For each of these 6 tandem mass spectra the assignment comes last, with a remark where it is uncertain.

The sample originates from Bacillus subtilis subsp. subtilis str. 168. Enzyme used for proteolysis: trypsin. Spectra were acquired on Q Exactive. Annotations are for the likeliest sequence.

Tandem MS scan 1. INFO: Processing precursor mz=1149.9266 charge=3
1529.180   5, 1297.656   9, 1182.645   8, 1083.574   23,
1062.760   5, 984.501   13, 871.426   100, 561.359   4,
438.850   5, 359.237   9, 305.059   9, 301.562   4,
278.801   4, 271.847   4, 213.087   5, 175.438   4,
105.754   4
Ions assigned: 871.426 (b16^2), 984.501 (b18^2)
Putative peptide: VDLSFESPLSSDTIHLLLGGSVGDVAATGSFSIR, possible

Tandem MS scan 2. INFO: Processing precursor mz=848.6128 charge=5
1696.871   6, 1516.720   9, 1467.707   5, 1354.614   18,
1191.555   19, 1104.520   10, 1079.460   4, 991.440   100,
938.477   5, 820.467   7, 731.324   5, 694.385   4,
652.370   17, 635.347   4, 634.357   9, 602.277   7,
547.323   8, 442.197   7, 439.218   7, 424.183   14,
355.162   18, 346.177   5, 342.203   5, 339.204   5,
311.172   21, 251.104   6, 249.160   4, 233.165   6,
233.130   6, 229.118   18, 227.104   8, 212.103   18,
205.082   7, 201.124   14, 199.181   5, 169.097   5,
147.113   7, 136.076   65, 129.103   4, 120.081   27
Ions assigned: 120.081 (immonium F), 129.103 (y1-H2O), 136.076 (immonium Y), 147.113 (y1), 169.097 (int(PA)), 201.124 (a2), 212.103 (int(PN)), 227.104 (int(PE)), 229.118 (b2), 251.104 (int(SY)), 311.172 (int(PNV)), 339.204 (int(PAVA)), 342.203 (b3), 355.162 (int(PEQ)), 439.218 (y3), 602.277 (y4), 634.357 (b6-H2O), 635.347 (b6-NH3), 652.370 (b6), 731.324 (y5), 820.467 (b8), 991.440 (y7), 1104.520 (y8), 1191.555 (y9), 1354.614 (y10), 1467.707 (y11)
Putative peptide: EVLPNVPAVAVFDTAFHQTMPEQSYLYSLPYEYYEK, probable
Modifications: none
Molecular formula: C199H284N42O59S
Intensity explained: 83%
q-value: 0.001
Residues the ladder does not order: E1-V2, P4-V6, P7-A8, V9-Y25, P30-Y31, Y34-E35

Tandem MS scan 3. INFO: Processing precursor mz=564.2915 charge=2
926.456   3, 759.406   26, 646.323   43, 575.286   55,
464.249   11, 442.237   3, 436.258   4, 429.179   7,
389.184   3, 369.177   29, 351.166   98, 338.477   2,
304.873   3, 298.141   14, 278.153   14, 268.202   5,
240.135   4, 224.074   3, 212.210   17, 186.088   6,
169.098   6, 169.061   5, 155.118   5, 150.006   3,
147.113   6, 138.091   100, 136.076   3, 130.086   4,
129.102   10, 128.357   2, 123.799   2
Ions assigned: -
Putative peptide: not identified

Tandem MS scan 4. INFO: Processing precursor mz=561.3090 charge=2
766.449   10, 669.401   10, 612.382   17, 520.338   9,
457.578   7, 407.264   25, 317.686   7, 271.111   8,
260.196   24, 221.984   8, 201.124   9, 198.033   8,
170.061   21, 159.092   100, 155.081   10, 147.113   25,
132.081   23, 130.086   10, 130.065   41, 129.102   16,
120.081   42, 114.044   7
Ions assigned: -
Putative peptide: unassigned

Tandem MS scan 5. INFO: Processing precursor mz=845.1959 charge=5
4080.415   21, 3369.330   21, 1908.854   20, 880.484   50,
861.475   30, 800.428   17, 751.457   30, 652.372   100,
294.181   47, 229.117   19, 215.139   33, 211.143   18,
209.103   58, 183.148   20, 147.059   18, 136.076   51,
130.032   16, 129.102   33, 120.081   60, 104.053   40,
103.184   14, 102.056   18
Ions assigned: 102.056 (immonium E), 104.053 (immonium M), 120.081 (immonium F), 129.102 (y1-H2O), 136.076 (immonium Y), 183.148 (int(PL-CO)), 209.103 (b2), 211.143 (int(PL)), 215.139 (int(LT)), 229.117 (int(DI)), 652.372 (y6), 751.457 (y7), 880.484 (y8)
Putative peptide: AHEFFERDGDDIYC[+71.0371]EMPLTFAQAALGDEVEVPTLHGK, possible

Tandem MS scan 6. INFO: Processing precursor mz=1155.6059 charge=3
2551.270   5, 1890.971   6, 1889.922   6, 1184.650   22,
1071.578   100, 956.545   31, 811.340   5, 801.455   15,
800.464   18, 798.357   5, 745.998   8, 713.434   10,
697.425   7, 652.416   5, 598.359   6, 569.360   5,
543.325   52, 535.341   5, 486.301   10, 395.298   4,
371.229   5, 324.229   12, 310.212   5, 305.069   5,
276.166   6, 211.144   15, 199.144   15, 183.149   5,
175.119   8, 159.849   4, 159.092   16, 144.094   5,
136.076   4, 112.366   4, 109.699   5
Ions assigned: -
Putative peptide: unassigned